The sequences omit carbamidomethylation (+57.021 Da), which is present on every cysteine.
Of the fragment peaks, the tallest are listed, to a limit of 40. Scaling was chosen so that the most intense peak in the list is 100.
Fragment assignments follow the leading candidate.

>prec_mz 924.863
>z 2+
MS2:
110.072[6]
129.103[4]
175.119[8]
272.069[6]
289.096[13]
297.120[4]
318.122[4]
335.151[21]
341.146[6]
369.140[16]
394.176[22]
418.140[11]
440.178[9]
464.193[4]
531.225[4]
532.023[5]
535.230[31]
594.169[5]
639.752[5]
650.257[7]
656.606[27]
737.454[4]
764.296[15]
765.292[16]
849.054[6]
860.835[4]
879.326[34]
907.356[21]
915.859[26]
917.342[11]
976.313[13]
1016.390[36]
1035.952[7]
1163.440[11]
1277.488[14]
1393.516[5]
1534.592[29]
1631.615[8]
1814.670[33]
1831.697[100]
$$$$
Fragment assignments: 175.119 [y1 +R]; 335.151 [y2 +C]; 464.193 [y3 +E]; 535.230 [y4 +A]; 650.257 [y5 +D]; 764.296 [y6 +N]; 879.326 [y7 +D]; 1016.390 [y8 +H]; 1163.440 [y9 +F]; 1277.488 [y10 +N]; 1534.592 [y13 +AAN[Deamidated]]; 860.835 [y15 2+ +AD]; 318.122 [y2-NH3]; 1631.615 [y14-H2O]; 297.120 [b3-H2O]; 369.140 [b4-NH3]; 440.178 [b5-NH3]; 915.859 [precursor-H2O 2+]; 110.072 [imm H]
Interpretation: QADAAN[Deamidated]NFHDNDAECR (prob. 0.90); or QADAANN[Deamidated]FHDNDAECR (prob. 0.05)
The fragments leave the site open.
Formula: C72H105N25O31S
Monoisotopic mass: 1847.7129 Da
Bond coverage: 12 of 15
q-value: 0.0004
Order not fixed by the main ion series: A2-D3, A4-N6

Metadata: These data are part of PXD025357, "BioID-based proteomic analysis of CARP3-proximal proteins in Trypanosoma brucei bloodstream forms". organism=Trypanosoma brucei. The proteins underwent trypsin digestion. Spectra were acquired on Q Exactive. Processing: isotope clusters collapsed and converted to charge 1; other peaks left as measured.